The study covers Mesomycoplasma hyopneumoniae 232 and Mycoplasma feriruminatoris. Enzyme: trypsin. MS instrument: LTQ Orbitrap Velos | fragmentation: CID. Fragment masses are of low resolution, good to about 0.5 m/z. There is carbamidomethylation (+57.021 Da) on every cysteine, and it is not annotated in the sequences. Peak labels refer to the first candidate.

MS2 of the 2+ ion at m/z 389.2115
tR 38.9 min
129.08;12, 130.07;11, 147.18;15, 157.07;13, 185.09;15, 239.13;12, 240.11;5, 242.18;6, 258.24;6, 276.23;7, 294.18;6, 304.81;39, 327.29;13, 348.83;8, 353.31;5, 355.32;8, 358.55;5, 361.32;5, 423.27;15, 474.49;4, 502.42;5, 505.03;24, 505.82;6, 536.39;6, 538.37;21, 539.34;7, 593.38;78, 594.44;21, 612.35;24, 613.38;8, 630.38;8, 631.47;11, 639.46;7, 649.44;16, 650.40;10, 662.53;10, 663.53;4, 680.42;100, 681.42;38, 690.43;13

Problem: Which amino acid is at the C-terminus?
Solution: It is lysine (K).

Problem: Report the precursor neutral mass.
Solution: (m/z − 1.00728) × 2 = 776.408 Da.

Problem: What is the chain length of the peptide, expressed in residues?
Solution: Residue count: 7.

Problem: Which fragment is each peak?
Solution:
129.08 → y1-H2O
147.18 → y1
157.07 → a2
185.09 → b2
242.18 → b3
258.24 → y2-H2O
276.23 → y2
327.29 → a4
355.32 → b4
423.27 → y3
502.42 → b5
536.39 → y4
593.38 → y5
594.44 → y5 M+1
631.47 → b6
680.42 → y6
681.42 → y6 M+1

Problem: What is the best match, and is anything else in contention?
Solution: PSGIFEK [0.99]

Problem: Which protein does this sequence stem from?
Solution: Lipoprotein (mhp378, Q600S6, Mesomycoplasma hyopneumoniae), residues 494 to 500.

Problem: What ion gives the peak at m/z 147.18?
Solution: The peak at m/z 147.18 is assigned to y1, which represents the last residue (K), charge 1+.

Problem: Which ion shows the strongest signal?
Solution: m/z 680.42 is labelled y6, which refers to the last 6 residues (SGIFEK), charge 1+.